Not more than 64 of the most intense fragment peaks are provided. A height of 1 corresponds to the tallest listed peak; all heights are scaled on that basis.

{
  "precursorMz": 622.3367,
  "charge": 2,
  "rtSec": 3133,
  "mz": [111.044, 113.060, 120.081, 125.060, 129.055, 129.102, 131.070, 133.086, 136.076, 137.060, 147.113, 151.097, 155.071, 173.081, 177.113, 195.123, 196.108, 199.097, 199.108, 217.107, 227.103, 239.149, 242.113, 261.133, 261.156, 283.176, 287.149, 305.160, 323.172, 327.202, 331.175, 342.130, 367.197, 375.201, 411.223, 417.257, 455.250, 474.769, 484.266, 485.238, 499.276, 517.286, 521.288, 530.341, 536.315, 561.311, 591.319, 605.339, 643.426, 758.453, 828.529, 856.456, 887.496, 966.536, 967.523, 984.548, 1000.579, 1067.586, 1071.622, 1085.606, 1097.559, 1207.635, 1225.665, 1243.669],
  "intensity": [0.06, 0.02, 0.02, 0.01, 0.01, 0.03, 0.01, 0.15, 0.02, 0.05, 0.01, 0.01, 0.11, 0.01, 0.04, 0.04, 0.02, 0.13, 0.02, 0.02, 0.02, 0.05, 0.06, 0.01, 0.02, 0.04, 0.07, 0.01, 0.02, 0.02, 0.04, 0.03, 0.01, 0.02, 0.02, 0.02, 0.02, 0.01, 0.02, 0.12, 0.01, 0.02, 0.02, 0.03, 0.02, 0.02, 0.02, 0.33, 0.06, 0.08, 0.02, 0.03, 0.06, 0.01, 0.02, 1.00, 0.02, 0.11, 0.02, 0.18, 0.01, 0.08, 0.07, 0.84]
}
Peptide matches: {"GTTPEDILRNK": "secure"}
Modified residues: none
Monoisotopic mass: 1242.6568 Da
Mass error: +1.6 ppm
Protein match: Thrombospondin-1 (THBS1, P07996)
Taxon: Homo sapiens
Order not shown by the fragments: G1-T2
Interpreted peaks:
| m/z | ion |
|---|---|
| 129.102 | y1-18 |
| 147.113 | y1 |
| 242.113 | b3-18 |
| 261.156 | y2 |
| 342.130 | int. PED |
| 417.257 | y3 |
| 484.266 | y8-17^2+ |
| 530.341 | y4 |
| 643.426 | y5 |
| 758.453 | y6 |
| 887.496 | y7 |
| 966.536 | y8-18 |
| 967.523 | y8-17 |
| 984.548 | y8 |
| 1067.586 | y9-18 |
| 1085.606 | y9 |
| 1097.559 | b10 |
| 1243.669 | prec |

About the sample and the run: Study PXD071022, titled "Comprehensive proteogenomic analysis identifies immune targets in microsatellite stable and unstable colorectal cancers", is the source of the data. Origin (species): Homo sapiens. The sample: material: primary tumor tissue (colon); clinical group: colorectal adenocarcinoma; extract: HLA class I peptides (W6/32 immunoprecipitation). The peptides under study were measured in the absence of a protease digestion step. Tandem mass spectra were obtained on Orbitrap Ascend.